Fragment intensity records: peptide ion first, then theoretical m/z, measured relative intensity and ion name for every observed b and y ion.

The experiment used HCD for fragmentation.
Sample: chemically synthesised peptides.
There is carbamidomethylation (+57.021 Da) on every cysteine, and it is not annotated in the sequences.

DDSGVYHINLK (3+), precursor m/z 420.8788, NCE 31
147.113 / 57 "y1"
231.061 / 55 "b2"
260.197 / 20 "y2"
312.695 / 60 "y5^2+"
374.240 / 53 "y3"
394.227 / 100 "y6^2+"
443.761 / 23 "y7^2+"
472.272 / 43 "y8^2+"
487.324 / 75 "y4"
515.788 / 35 "y9^2+"
573.301 / 3 "y10^2+"
624.383 / 74 "y5"
787.446 / 71 "y6"
886.515 / 5 "y7"
943.536 / 5 "y8"

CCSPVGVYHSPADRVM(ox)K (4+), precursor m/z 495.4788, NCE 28
147.113 / 12 "y1"
275.163 / 9 "y4^2+"
321.069 / 31 "b2"
352.847 / 17 "y9^3+"
407.201 / 30 "y10^3+"
408.101 / 30 "b3"
416.721 / 23 "y7^2+"
440.224 / 4 "y11^3+"
459.231 / 22 "y12^3+"
460.237 / 46 "y8^2+"
492.254 / 16 "y13^3+"
505.153 / 12 "b4"
524.605 / 63 "y14^3+"
528.766 / 47 "y9^2+"
553.615 / 44 "y15^3+"
610.298 / 42 "y10^2+"
659.832 / 5 "y11^2+"
661.243 / 32 "b6"
688.343 / 100 "y12^2+"
735.382 / 3 "y6"
737.877 / 37 "y13^2+"
760.312 / 20 "b7"
786.404 / 19 "y14^2+"
832.435 / 39 "y7"
919.467 / 19 "y8"

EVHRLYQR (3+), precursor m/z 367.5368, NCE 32
175.119 / 50 "y1"
303.178 / 21 "y2"
368.217 / 61 "y5^2+"
436.746 / 100 "y6^2+"
466.241 / 26 "y3"
486.280 / 16 "y7^2+"
579.325 / 28 "y4"

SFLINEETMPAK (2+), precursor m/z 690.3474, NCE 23
147.113 / 34 "y1"
235.108 / 91 "b2"
315.203 / 62 "y3"
348.192 / 100 "b3"
446.243 / 13 "y4"
461.276 / 21 "b4"
516.755 / 10 "y9^2+"
547.291 / 11 "y5"
573.297 / 39 "y10^2+"
676.333 / 45 "y6"
704.361 / 13 "b6"
805.376 / 30 "y7"
833.404 / 20 "b7"
919.419 / 99 "y8"
1032.503 / 56 "y9"
1145.587 / 31 "y10"

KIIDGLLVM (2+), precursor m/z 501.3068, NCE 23
150.058 / 57 "y1"
242.186 / 1 "b2"
249.127 / 29 "y2"
320.705 / 1 "b6^2+"
355.270 / 3 "b3"
362.211 / 2 "y3"
377.247 / 10 "b7^2+"
426.781 / 10 "b8^2+"
470.297 / 2 "b4"
527.319 / 1 "b5"
640.403 / 18 "b6"
647.343 / 1 "y6"
753.487 / 100 "b7"
760.427 / 1 "y7"
852.555 / 78 "b8"